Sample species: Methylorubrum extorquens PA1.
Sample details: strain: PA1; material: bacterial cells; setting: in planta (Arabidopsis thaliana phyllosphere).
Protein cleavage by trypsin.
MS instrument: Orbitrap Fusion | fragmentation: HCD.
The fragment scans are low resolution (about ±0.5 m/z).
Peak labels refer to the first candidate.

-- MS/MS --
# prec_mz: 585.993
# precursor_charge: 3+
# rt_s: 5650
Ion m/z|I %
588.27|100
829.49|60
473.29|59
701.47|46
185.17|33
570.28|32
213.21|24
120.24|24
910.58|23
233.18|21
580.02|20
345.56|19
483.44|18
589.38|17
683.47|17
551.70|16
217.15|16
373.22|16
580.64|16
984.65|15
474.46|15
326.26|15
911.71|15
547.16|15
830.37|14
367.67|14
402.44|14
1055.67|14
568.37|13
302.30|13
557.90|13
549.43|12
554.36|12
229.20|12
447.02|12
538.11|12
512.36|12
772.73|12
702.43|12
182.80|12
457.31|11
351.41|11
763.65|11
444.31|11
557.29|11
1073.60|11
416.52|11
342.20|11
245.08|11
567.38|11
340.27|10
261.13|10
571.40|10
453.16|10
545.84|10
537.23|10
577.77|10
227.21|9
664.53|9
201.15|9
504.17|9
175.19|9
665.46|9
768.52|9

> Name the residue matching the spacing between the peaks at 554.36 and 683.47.
The gap amounts to 129.11; the matching residue is glutamate (E) at residue mass 129.04.

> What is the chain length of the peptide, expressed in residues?
Length: 16 residues.

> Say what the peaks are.
y(1) +R 175.19; y(4) +AQV 473.29; y(5) +D 588.27; y(6) +L 701.47; y(6) 2+ 351.41; y(8) +GA 829.49; y(10) +PF 1073.60; y(10) 2+ 537.23; y(14) 2+ 772.73; b(2) +VL 213.21; b(3) +L 326.26; b(5) +LD 554.36; b(6) +E 683.47; b(9) +PFG 984.65; b(10) +A 1055.67; a(2) 185.17; F immonium 120.24; y(4) isotope 474.46; y(5) isotope 589.38; y(6) isotope 702.43; y(8) isotope 830.37

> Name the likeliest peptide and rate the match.
VLLLDEPFGALDAQVR [99%]

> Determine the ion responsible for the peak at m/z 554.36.
For m/z 554.36, the assignment is b(5): the first 5 residues (VLLLD), charge 1+.

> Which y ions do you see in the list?
y1, y4, y5, y6, y8, y10 and y14.

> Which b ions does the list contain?
b2, b3, b5, b6, b9 and b10.